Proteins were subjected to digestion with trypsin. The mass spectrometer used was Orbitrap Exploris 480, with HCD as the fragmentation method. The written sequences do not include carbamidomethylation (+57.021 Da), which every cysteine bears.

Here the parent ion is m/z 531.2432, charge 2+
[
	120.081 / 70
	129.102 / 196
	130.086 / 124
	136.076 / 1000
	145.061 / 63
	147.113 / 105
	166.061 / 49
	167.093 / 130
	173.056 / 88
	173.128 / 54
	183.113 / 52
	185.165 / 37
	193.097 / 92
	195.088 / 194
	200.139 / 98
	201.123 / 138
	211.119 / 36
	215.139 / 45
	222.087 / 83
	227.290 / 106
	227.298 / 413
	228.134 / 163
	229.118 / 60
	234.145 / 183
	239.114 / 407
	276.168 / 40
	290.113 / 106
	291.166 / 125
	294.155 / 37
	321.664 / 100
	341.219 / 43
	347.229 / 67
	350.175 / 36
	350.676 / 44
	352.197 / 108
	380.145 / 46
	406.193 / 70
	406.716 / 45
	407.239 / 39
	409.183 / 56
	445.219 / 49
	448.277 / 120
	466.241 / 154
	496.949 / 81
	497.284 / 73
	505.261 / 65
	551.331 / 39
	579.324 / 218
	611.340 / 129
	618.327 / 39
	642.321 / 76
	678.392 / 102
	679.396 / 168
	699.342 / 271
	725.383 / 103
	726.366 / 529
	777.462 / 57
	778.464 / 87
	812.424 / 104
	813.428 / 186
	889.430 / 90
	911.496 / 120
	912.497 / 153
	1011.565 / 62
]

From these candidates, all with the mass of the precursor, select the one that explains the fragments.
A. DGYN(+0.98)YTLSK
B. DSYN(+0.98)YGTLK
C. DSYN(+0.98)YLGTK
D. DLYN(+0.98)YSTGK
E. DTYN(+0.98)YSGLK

A

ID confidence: almost certain
What each peak is: 136.076: imm Y | 726.366: y6 | 129.102: y1-H2O | 234.145: y2 | 611.340: y5 | 130.086: y1-NH3 | 448.277: y4 | 147.113: y1 | 889.430: y7 | 173.056: b2 | 347.229: y3 | 145.061: a2 | 445.219: y7 2+ | 380.145: int(N(+0.98)YT)